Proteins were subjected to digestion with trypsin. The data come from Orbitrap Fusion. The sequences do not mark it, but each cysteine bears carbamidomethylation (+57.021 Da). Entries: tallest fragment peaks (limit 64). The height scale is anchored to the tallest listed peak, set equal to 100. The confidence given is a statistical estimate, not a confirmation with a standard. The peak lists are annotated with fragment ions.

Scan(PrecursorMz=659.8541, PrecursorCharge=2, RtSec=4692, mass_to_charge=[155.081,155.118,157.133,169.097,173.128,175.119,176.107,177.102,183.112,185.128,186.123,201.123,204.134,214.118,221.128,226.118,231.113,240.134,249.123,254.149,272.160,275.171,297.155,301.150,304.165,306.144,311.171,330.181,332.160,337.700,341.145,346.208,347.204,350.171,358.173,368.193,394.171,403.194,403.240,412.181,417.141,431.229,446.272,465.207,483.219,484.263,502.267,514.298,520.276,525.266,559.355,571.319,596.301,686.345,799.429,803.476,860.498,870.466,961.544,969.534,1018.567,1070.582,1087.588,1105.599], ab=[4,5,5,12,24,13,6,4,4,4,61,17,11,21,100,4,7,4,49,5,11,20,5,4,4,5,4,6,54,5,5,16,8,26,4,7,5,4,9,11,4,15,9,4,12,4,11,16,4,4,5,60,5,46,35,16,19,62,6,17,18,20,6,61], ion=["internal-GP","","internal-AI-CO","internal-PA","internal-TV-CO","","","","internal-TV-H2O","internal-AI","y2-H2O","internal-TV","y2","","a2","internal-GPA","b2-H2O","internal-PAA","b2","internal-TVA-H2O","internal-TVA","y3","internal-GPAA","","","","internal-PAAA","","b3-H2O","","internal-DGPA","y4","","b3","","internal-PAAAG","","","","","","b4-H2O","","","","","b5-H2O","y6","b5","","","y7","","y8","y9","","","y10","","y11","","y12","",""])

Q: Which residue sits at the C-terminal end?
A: K, lysine.

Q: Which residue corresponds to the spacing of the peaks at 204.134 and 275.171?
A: Taking the difference yields 71.037, in agreement with alanine (A), residue mass 71.037.

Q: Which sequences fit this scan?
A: TFTVAIDGPAAAGK (99%)
Further peaks fit a co-eluting peptide: NVSGTGPFIVTAR, 2+, precursor 659.86. Ions: y1 175.12, b2 214.12, b3 301.15, y3 347.20, b4 358.17, y4 446.27, y5 559.36, y7 803.48, y8 860.50, y9 961.54, y10 1018.57, y11 1105.60